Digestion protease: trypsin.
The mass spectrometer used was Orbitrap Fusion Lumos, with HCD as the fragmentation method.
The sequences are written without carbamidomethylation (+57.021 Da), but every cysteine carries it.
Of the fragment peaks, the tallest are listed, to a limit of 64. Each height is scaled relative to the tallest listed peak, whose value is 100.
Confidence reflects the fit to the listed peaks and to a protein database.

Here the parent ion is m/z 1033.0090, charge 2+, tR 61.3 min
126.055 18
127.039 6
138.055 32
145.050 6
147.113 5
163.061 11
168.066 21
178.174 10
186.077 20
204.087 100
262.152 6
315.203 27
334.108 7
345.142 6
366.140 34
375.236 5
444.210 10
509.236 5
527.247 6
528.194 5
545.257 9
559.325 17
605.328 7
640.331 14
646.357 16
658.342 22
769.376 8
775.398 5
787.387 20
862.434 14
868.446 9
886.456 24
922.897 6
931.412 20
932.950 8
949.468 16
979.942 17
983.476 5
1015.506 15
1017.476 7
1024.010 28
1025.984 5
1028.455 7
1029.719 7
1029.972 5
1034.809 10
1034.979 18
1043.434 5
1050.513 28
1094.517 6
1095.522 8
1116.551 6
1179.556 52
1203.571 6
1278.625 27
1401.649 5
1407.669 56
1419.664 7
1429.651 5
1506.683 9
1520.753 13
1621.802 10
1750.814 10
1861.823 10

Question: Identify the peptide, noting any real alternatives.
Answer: VTGGQ(+0.98)TIQ(+0.98)VETSSESPFPAK
Reliability: good
Lower-ranked matches: none in contention

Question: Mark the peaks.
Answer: 1407.67 y13, 1179.56 y11, 1050.51 y10, 315.20 y3, 1278.63 y12, 886.46 b9, 658.34 b7, 787.39 b8, 559.33 y5, 949.47 y9, 646.36 y6, 1015.51 b10, 862.43 y8, 640.33 b7-H2O, 1520.75 y14, 1621.80 y15, 444.21 b5, 1750.81 b17, 545.26 b6, 868.45 b9-H2O, 1506.68 b15, 932.95 y18++, 769.38 b8-H2O, 1419.66 b14, 527.25 b6-H2O, 345.14 int. TGGQ(+0.98), 1116.55 b11, 1203.57 b12, 775.40 y7, 1401.65 b14-H2O, 147.11 y1, 983.48 y19++

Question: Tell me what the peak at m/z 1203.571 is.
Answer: mz=1203.571; ion=b12; description=the first 12 residues (VTGGQTIQVETS), charge 1+